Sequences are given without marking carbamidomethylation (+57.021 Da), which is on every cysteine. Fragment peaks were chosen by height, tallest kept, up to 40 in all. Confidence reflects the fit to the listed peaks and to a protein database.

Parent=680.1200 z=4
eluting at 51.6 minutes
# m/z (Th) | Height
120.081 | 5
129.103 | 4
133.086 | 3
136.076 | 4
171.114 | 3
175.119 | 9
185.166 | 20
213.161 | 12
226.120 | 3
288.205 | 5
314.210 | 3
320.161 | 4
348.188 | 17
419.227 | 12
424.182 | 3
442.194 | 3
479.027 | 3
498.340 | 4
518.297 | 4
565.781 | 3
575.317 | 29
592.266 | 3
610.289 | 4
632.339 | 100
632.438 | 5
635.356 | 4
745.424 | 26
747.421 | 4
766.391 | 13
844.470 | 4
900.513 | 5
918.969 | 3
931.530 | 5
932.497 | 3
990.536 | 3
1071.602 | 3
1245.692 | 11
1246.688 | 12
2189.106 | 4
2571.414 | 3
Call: VLTFALSEEVRPQDTVSVIGGVAGGSK as its M+1 isotope - good
Mods: none
Elemental formula: C119H198N32O40
Calculated monoisotopic mass: 2715.4443 Da
Matched intensity: 74%
Protein's organism: Homo sapiens
Precursor neutral mass: 2716.451 Da (M+1 peak)
Stretches of unproven order: V1-L2, F4-R11, P12-V16, S17-V18, G24-K27
Peak assignments:
120.081  immonium F
129.103  y1-H2O
171.114  internal IG
185.166  a2
213.161  b2
226.120  internal PQ
314.210  b3
320.161  internal TFA
348.188  y4
419.227  y5
442.194  internal PQDT
518.297  y6
575.317  y7
632.339  y8
745.424  y9
931.530  y11
1245.692  b11
1246.688  b11+i

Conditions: The sample comes from Homo sapiens. The protein sample was treated with trypsin for digestion. The technique used to fragment the peptides was HCD.